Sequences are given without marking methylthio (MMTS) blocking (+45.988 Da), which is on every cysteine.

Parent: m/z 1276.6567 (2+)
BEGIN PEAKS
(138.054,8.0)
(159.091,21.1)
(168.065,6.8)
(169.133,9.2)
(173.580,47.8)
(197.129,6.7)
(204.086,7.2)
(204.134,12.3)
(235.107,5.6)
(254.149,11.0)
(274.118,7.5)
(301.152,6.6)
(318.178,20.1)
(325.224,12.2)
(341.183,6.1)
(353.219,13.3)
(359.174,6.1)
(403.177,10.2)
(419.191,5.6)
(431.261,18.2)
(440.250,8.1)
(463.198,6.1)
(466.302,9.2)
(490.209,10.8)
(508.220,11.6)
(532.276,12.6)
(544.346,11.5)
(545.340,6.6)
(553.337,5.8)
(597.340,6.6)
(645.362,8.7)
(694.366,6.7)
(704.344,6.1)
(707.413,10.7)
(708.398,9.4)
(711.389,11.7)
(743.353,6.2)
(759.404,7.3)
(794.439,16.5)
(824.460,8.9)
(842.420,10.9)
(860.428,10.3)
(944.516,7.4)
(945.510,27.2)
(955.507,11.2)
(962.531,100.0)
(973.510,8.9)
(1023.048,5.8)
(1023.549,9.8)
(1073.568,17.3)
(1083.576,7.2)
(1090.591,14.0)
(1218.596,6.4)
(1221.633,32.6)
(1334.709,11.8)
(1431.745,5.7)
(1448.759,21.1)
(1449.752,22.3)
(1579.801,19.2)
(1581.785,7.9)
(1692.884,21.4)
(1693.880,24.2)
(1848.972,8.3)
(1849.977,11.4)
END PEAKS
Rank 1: FSWSPVGVLMNIMQPASYLLNGK
Match probability: 0.99
PTMs: none | Chemical formula: C118H182N28O31S2 | Calculated mass: 2551.2967 Da | Error: +0.8 ppm | Explained intensity: 80% | Bond coverage: 16 of 22 | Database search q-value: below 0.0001 | Protein: Alpha-aminoadipic semialdehyde synthase, mitochondrial (Aass, Q99K67) | Neutral mass: 2551.299 Da
Peak identities: [(159.091, "immonium W"), (169.133, "PV-CO internal"), (197.129, "PV internal"), (204.134, "y2"), (235.107, "b2"), (254.149, "PVG internal"), (274.118, "SW internal"), (301.152, "y3-NH3"), (318.178, "y3"), (341.183, "SPVG internal"), (353.219, "PVGV internal"), (359.174, "LMN internal"), (403.177, "b3-H2O"), (419.191, "PASY internal"), (431.261, "y4"), (466.302, "PVGVL internal"), (490.209, "b4-H2O"), (508.220, "b4"), (532.276, "PASYL internal"), (544.346, "y5"), (597.340, "PVGVLM internal"), (645.362, "PASYLL internal"), (704.344, "b6"), (707.413, "y6"), (743.353, "b7-H2O"), (794.439, "y7"), (842.420, "b8-H2O"), (860.428, "b8"), (944.516, "y9-H2O"), (945.510, "y9-NH3"), (955.507, "b9-H2O"), (962.531, "y9"), (973.510, "b9"), (1023.048, "y19++"), (1023.549, "y19++ M+1"), (1073.568, "y10-NH3"), (1090.591, "y10"), (1218.596, "b11"), (1221.633, "y11"), (1334.709, "y12"), (1431.745, "y13-NH3"), (1448.759, "y13"), (1449.752, "y13 M+1"), (1579.801, "y14"), (1692.884, "y15"), (1693.880, "y15 M+1"), (1848.972, "y17"), (1849.977, "y17 M+1")]

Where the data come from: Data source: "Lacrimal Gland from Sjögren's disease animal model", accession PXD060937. The sample material stems from Mus musculus. Recorded for this sample: material: lacrimal gland; strain: BALB/c; health: healthy control; time: 38 weeks of age; extract: urea lysate, S-Trap tryptic digest. Cleaved with trypsin. Data were collected with HCD fragmentation on Orbitrap Fusion ETD.